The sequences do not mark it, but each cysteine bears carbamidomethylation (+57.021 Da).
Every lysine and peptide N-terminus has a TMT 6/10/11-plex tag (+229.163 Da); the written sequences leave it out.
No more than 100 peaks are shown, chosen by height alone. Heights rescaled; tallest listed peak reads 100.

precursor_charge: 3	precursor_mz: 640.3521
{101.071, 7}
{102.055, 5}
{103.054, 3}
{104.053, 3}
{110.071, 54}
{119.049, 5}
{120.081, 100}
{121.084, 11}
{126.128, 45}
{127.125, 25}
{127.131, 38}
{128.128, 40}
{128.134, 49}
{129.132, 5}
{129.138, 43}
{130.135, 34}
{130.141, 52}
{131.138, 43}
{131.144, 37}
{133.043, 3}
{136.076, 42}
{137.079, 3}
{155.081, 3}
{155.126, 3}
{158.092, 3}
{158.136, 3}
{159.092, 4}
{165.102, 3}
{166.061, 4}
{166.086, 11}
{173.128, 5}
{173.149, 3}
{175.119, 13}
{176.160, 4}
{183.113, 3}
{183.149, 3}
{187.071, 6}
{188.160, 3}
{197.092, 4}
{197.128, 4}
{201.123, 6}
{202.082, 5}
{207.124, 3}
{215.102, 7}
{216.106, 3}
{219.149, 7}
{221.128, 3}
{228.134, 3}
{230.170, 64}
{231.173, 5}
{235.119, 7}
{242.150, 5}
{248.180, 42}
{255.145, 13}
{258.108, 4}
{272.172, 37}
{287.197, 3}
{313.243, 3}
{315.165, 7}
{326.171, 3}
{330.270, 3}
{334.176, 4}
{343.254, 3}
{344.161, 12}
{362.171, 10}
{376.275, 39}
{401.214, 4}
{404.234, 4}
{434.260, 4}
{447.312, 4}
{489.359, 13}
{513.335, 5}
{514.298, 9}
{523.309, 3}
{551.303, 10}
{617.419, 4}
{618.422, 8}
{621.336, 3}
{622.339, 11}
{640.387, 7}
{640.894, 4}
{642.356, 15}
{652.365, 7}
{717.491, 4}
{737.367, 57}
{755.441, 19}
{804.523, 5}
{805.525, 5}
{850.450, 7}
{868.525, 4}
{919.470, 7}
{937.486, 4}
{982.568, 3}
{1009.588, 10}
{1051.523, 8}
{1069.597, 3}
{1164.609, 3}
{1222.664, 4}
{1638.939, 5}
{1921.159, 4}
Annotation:
175.12: y1+ +R
272.17: y2+ +P
401.21: y3+ +E
514.30: y4+ +I
642.36: y5+ +Q
755.44: y6+ +L
868.53: y7+ +L
982.57: y8+ +N
1069.60: y9+ +S
404.23: b2+ +SS
551.30: b3+ +F
622.34: b4+ +A
737.37: b5+ +D
850.45: b6+ +I
937.49: b7+ +S
1051.52: b8+ +N
1164.61: b9+ +L
158.09: y1-NH3+
255.15: y2-NH3+
919.47: b7-H2O+
523.31: a3+
315.17: ISN internal
101.07: imm. Q
102.06: imm. E
120.08: imm. F
230.17: whole tag
126.13: tag reporter
127.13: tag reporter
127.13: tag reporter
128.13: tag reporter
128.13: tag reporter
129.13: tag reporter
129.14: tag reporter
130.14: tag reporter
130.14: tag reporter
131.14: tag reporter
131.14: tag reporter
121.08: imm. F M+1
231.17: whole tag M+1
Best candidate: SSFADISNLLQIEPR - almost certain
Modifications: only the fixed ones; Molecular formula: C82[13C]4H140N21[15N]O27; Theoretical neutral mass: 1918.0363 Da; Precursor mass error: -0.9 ppm; Matched intensity: 66%; Backbone bonds with an ion: 13 of 14; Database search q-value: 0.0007; Species: Homo sapiens; Observed mass: 1918.034 Da

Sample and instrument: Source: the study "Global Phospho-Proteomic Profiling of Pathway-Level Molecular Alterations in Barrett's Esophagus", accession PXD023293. The sample was sourced from Homo sapiens. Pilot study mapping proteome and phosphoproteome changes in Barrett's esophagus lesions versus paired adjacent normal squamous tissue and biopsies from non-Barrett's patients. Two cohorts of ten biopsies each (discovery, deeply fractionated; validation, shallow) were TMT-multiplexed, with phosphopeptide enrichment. Recorded for this sample: material: esophageal biopsy; multiplexed: Barrett's esophagus, paired adjacent normal and non-Barrett's control biopsies. Digestion: trypsin. Mass spectrometer used: Q Exactive HF-X. These are deconvoluted peaks, so an ion of higher charge, the precursor included, can appear at its 1+ m/z.